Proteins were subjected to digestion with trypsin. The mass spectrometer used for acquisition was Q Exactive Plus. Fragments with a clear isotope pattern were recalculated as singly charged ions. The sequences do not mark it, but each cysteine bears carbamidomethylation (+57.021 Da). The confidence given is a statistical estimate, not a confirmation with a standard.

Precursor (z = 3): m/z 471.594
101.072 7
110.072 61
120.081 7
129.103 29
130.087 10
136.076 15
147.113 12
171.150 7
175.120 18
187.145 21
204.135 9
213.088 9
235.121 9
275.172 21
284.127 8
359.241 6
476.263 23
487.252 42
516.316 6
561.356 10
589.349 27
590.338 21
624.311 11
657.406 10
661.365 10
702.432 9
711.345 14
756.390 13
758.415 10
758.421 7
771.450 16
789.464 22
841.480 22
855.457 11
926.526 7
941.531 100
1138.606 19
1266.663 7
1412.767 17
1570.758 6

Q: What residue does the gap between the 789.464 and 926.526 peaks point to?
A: The spacing of 137.062 matches histidine (H), whose residue mass is 137.059.

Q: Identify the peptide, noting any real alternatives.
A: RTFAIISHPDAGK 0.99

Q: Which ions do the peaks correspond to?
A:
- immonium H, 110.072
- immonium F, 120.081
- y1-H2O, 129.103
- y1-NH3, 130.087
- y1, 147.113
- y2, 204.135
- int. PD, 213.088
- int. HP, 235.121
- y3, 275.172
- int. PDA, 284.127
- b4, 476.263
- y5, 487.252
- a5, 561.356
- b5, 589.349
- y6, 624.311
- b6, 702.432
- y7, 711.345
- b7-H2O, 771.450
- b7, 789.464
- b8, 926.526
- b10, 1138.606
- b12, 1266.663
- parent, 1412.767